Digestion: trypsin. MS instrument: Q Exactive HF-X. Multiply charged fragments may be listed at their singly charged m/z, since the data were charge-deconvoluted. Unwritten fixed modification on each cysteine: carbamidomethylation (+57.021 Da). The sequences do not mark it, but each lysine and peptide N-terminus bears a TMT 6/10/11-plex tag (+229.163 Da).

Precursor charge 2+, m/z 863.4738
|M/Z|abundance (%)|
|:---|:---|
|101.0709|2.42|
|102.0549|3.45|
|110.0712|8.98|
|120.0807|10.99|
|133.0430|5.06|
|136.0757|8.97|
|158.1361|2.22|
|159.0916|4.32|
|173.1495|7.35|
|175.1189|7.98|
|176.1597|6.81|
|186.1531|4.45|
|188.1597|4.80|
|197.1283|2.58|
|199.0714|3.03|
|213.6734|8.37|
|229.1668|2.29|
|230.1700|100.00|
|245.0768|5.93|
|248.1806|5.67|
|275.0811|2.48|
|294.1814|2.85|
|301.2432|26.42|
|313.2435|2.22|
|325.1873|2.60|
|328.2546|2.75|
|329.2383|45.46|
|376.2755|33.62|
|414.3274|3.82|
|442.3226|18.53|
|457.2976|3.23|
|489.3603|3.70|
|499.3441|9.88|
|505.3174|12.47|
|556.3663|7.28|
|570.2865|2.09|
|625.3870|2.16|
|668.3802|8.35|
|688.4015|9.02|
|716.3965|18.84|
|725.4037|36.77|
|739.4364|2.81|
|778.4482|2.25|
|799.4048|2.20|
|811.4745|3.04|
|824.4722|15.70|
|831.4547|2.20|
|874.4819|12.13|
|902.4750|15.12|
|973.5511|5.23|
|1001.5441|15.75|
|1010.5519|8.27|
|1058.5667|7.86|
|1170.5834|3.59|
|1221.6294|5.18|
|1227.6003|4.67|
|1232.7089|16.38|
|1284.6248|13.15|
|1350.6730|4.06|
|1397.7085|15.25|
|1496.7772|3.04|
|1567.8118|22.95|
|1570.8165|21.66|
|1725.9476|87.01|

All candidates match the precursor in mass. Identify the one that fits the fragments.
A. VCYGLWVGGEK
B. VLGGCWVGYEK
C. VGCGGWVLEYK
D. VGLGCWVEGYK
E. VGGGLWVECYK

Answer: B

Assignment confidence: 99%
Identified fragments:
  102.0549 immonium E
  133.0430 immonium C(cam)
  136.0757 immonium Y
  159.0916 immonium W
  230.1700 intact tag
  275.0811 int GGC
  301.2432 a1+
  329.2383 b1+
  376.2755 y1+
  414.3274 a2+
  442.3226 b2+
  499.3441 b3+
  505.3174 y2+
  556.3663 b4+
  668.3802 y3+
  688.4015 a5+
  716.3965 b5+
  725.4037 y4+
  824.4722 y5+
  874.4819 a6+
  902.4750 b6+
  973.5511 a7+
  1001.5441 b7+
  1010.5519 y6+
  1058.5667 b8+
  1170.5834 y7+
  1221.6294 b9+
  1227.6003 y8+
  1284.6248 y9+
  1350.6730 b10+
  1397.7085 y10+
  1725.9476 parent+